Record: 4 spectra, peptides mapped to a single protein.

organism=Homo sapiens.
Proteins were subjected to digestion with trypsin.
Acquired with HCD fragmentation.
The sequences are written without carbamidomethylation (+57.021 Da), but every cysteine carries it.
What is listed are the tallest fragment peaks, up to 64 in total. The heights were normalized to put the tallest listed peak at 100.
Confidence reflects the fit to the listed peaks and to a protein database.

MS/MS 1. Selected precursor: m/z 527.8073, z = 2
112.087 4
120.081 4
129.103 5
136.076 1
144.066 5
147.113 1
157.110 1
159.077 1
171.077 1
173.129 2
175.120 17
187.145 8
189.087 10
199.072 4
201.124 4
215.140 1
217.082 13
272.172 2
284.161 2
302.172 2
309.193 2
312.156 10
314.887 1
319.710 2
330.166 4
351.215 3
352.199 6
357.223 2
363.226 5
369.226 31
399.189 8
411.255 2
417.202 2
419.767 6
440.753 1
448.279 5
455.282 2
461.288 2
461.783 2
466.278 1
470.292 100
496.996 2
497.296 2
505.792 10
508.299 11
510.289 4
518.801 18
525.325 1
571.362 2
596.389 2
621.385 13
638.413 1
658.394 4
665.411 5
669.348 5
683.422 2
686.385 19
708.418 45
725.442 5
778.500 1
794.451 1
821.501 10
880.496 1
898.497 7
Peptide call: DTLSLRPPR, 99%
Matched peaks: {"y1": 175.12, "y2": 272.17, "y3": 369.23, "y4": 525.33, "y5": 638.41, "y5(2+)": 319.71, "y6": 725.44, "y6(2+)": 363.23, "y7(2+)": 419.77, "y8(2+)": 470.29, "b2": 217.08, "b3": 330.17, "b4": 417.20, "b6": 686.39, "b8": 880.50, "b8(2+)": 440.75, "y1-H2O": 157.11, "y3-H2O": 351.22, "y3-NH3": 352.20, "y4-NH3": 508.30, "y5-NH3": 621.39, "y6-NH3": 708.42, "y7-NH3": 821.50, "y7-NH3(2+)": 411.26, "y8-H2O(2+)": 461.29, "y8-NH3(2+)": 461.78, "b2-H2O": 199.07, "b3-H2O": 312.16, "b4-H2O": 399.19, "a2": 189.09, "a3": 302.17, "a6": 658.39, "precursor-H2O(2+)": 518.80, "internal-LS-CO": 173.13, "internal-TL-CO": 187.15, "internal-LS": 201.12, "internal-TL": 215.14, "internal-SLR": 357.22, "R-NH3 immonium": 112.09}

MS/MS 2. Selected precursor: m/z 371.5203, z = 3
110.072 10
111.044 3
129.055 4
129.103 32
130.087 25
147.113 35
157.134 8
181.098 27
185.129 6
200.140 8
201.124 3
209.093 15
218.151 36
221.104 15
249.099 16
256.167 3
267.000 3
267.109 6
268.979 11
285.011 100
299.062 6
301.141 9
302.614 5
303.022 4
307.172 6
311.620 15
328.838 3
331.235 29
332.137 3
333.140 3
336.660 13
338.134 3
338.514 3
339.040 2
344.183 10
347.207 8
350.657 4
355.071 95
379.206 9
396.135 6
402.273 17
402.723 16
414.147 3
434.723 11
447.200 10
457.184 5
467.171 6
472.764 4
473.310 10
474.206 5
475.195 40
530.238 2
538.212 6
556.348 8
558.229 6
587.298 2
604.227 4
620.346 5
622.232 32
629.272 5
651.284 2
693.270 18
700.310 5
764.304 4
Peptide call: EPEHM[Oxidation]AALAK, 99%
Matched peaks: {"y1": 147.11, "y2": 218.15, "y3": 331.24, "y4": 402.27, "y5": 473.31, "y6": 620.35, "y7(2+)": 379.21, "y1-H2O": 129.10, "y1-NH3": 130.09, "y2-H2O": 200.14, "y2-NH3": 201.12, "y6-CH4SO": 556.35, "y7-CH4SO(2+)": 347.21, "y8-H2O(2+)": 434.72, "b2-H2O": 209.09, "b3-H2O": 338.13, "b4-H2O": 475.20, "b5-H2O": 622.23, "b5-H2O(2+)": 311.62, "b6-H2O": 693.27, "b7-H2O": 764.30, "internal-AAL": 256.17, "internal-EHM[Oxidation]-H2O": 396.14, "internal-EHM[Oxidation]": 414.15, "H immonium": 110.07}

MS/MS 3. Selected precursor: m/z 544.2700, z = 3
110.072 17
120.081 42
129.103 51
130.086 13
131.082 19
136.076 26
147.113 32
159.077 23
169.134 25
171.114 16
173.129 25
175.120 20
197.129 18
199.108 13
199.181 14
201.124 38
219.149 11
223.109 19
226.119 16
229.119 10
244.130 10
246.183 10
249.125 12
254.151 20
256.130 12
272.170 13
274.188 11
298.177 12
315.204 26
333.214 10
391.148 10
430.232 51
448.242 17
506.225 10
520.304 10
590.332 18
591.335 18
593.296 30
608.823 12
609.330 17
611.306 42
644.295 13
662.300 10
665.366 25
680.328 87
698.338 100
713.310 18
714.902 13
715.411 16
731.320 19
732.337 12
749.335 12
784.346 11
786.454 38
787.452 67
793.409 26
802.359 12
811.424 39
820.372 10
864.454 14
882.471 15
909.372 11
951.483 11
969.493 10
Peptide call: ASLSSDTSALSYDSVK, 99%
Matched peaks: {"y1": 147.11, "y2": 246.18, "y3": 333.21, "y4": 448.24, "y5": 611.31, "y6": 698.34, "y7": 811.42, "y9": 969.49, "b2": 159.08, "b7": 662.30, "b8": 749.34, "b9": 820.37, "y1-H2O": 129.10, "y1-NH3": 130.09, "y3-H2O": 315.20, "y4-H2O": 430.23, "y7-H2O": 793.41, "y8-H2O": 864.45, "y9-H2O": 951.48, "b3-H2O": 254.15, "b7-H2O": 644.30, "b8-H2O": 731.32, "b9-H2O": 802.36, "a2": 131.08, "internal-SL-CO": 173.13, "internal-SL": 201.12, "internal-SSDT": 391.15, "Y immonium": 136.08}

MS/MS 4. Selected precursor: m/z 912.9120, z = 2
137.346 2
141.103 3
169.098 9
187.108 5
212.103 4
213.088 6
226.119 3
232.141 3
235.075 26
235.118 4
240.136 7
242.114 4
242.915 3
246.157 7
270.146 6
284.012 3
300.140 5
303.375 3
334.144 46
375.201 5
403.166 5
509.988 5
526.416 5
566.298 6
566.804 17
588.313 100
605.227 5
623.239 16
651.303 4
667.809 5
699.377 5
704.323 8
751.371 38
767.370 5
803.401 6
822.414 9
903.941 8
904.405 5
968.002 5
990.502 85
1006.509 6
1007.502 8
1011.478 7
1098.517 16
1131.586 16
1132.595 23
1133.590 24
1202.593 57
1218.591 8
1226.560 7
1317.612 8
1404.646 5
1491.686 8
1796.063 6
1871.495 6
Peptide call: M[Oxidation]SVSSDPDPAAYPSTAGR, 99%
Matched peaks: {"y2": 232.14, "y6": 588.31, "y7": 751.37, "y8": 822.41, "y10": 990.50, "y12": 1202.59, "y13": 1317.61, "y14": 1404.65, "y15": 1491.69, "b2": 235.08, "b3": 334.14, "b6": 623.24, "b3-CH4SO": 270.15, "b4-H2O": 403.17, "b6-H2O": 605.23, "precursor-NH3(2+)": 904.41, "internal-PA-CO": 141.10, "internal-PA": 169.10, "internal-SV": 187.11, "internal-DP": 213.09, "internal-PAA": 240.14}

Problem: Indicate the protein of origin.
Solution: C-Jun-amino-terminal kinase-interacting protein 1 (MAPK8IP1, Q9UQF2).

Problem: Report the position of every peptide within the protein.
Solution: DTLSLRPPR (64-72), MSVSSDPDPAAYPSTAGR (307-324), ASLSSDTSALSYDSVK (365-380), EPEHMAALAK (550-559).

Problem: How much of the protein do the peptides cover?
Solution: 53/711 residues (7%).